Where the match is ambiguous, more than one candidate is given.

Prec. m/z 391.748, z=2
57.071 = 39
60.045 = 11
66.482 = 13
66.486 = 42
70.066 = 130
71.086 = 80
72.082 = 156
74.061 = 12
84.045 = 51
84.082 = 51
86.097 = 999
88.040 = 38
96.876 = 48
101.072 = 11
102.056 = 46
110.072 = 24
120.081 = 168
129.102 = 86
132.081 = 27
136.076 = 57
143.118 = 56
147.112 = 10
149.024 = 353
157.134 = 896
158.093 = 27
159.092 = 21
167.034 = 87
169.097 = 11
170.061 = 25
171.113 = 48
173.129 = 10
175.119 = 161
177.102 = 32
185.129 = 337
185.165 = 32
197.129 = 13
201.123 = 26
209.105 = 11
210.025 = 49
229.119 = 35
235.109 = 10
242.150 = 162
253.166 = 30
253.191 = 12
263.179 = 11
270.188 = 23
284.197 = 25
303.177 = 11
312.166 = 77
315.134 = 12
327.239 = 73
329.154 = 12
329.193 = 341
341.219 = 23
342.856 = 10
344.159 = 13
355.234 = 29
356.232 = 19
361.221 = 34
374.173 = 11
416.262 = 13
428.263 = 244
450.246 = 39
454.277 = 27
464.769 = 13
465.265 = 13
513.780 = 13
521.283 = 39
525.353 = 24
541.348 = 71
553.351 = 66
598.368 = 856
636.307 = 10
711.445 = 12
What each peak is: [(70.066, "P immonium"), (72.082, "V immonium"), (86.097, "L/I immonium"), (143.118, "int(LG-CO)"), (157.134, "a2"), (158.093, "y1-NH3"), (171.113, "int(LG)"), (175.119, "y1"), (185.129, "b2"), (197.129, "int(VP)"), (242.150, "b3"), (284.197, "int(LGL)"), (312.166, "y3-NH3"), (327.239, "a4"), (329.193, "y3"), (355.234, "b4"), (356.232, "y7++"), (428.263, "y4"), (541.348, "y5"), (598.368, "y6"), (711.445, "y7")]
Assignment: ALGLVPGR
Conf.: 99%
Calculated mass: 781.4810 Da; Intensity explained: 71%; Cleavages seen: 6 of 7; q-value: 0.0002; Measured neutral mass: 781.481 Da; Order taken from the database: P6-G7

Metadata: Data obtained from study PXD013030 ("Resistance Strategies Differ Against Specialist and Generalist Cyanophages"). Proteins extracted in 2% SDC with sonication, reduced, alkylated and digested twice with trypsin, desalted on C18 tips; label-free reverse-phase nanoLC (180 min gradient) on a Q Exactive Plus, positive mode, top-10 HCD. enzyme=trypsin. Peptide fragmentation: HCD.